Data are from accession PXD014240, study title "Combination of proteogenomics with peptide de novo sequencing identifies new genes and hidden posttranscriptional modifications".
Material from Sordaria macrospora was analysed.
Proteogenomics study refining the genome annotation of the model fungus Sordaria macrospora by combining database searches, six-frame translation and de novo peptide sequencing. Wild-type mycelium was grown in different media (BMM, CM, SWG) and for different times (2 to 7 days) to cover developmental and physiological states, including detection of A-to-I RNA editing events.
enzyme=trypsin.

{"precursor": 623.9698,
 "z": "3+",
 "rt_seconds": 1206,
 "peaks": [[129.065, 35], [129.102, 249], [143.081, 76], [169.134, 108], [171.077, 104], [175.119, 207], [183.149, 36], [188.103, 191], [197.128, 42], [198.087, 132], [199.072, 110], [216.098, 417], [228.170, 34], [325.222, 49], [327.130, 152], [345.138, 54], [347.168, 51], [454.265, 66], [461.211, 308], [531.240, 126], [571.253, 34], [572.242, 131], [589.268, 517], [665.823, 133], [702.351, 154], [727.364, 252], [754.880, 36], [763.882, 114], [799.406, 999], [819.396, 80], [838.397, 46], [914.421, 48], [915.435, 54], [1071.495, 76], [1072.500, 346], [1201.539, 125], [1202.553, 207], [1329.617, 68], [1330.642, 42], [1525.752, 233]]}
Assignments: y1 175.119 | y3 347.168 | y4 461.211 | y5 589.268 | y6 702.351 | y7 799.406 | y8 914.421 | y10 1072.500 | y11 1201.539 | y14 1525.752 | b2 216.098 | b3 345.138 | b10 1071.495 | y5-H2O 571.253 | y5-NH3 572.242 | y15-NH3++ 819.396 | b2-H2O 198.087 | b2-NH3 199.072 | b3-H2O 327.130 | b8-NH3 838.397 | a2 188.103 | PV-CO internal 169.134 | PV internal 197.128 | VK internal 228.170 | PVK internal 325.222 | EPVK internal 454.265
Candidate: NTEPVKEGTDPLQNGDR
Conf.: 99%
Competing matches: none
Molecular formula: C76H124N24O31 | Explained intensity: 75% | Bonds covered: 11 of 16 | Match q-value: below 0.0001 | From protein: GRIP domain-containing protein (SMACR_06837, A0A8S8ZL06) | Measured neutral mass: 1868.888 Da | Order not shown by the fragments: N1-T2, P4-K6, G8-T9, G15-D16